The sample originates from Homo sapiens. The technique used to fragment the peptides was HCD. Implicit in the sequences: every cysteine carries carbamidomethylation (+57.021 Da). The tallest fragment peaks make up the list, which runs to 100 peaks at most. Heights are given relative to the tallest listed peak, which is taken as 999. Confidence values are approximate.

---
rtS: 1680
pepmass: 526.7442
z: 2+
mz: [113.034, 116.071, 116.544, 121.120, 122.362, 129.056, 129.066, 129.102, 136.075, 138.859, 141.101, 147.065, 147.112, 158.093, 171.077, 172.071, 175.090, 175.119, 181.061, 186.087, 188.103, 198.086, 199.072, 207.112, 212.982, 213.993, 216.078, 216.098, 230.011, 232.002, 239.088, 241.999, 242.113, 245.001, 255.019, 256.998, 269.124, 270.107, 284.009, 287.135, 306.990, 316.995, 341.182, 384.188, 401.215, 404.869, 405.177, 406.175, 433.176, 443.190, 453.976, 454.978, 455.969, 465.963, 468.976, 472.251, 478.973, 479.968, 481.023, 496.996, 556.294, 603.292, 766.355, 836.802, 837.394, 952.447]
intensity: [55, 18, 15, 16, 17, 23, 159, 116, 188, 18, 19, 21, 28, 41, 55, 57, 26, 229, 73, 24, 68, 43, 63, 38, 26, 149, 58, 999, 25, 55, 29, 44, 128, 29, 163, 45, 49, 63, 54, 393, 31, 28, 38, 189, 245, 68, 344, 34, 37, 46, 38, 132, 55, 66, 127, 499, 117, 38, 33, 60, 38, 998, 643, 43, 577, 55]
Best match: TNAYMAPER 0.99
Modifications: none
Formula: C44H69N13O15S
Explained intensity: 64%
Backbone bonds with an ion: 6 of 8
Precursor neutral mass: 1051.474 Da
Interpreted peaks:
175.119  y1
401.215  y3
472.251  y4
603.292  y5
766.355  y6
837.394  y7
216.098  b2
287.135  b3
158.093  y1-NH3
384.188  y3-NH3
198.086  b2-H2O
199.072  b2-NH3
269.124  b3-H2O
270.107  b3-NH3
433.176  b4-NH3
188.103  a2
186.087  int(NA)
136.075  Imm-Y